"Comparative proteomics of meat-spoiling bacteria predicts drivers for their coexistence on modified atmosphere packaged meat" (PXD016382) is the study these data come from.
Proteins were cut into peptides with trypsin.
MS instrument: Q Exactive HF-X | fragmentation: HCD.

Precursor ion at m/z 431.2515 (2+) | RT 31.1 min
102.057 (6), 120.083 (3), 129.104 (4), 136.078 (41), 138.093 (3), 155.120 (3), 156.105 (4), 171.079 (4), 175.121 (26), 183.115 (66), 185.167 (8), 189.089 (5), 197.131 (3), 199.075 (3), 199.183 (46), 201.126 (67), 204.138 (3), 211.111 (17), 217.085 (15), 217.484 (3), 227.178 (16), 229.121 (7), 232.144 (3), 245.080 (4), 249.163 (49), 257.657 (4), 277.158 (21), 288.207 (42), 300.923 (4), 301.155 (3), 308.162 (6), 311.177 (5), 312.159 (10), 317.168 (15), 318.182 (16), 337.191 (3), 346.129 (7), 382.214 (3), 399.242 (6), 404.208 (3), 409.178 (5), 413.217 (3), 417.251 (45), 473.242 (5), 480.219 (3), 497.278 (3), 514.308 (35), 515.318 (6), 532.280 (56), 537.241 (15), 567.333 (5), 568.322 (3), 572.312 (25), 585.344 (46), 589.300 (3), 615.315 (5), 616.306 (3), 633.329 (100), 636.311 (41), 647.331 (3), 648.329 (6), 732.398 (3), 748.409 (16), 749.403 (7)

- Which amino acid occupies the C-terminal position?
  The residue is lysine (K).

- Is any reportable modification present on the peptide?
  No modification to report.

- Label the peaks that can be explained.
  a2: 249.16
y6: 585.34
y4: 417.25
immonium Y: 136.08
y5: 514.31
b2: 277.16
y3: 318.18
y7: 748.41
y4-H2O: 399.24
internal PVN: 311.18
y5^2: 257.66
y1-H2O: 129.10
y5-NH3: 497.28
internal APVN: 382.21
y6-NH3: 568.32
y3-NH3: 301.16
y2: 204.14

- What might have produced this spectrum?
  1. IYAPVNGK | 99%

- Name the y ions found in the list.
  y2, y3, y4, y5, y6 and y7.

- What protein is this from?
  PTS glucose transporter subunit IIA (RAK27_01580, A0AAW9JYC2, Carnobacterium maltaromaticum), residues 65 to 72.

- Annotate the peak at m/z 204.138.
  The m/z 204.138 peak is y2, meaning the last 2 residues (GK), charge 1+.

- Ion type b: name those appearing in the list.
  b2.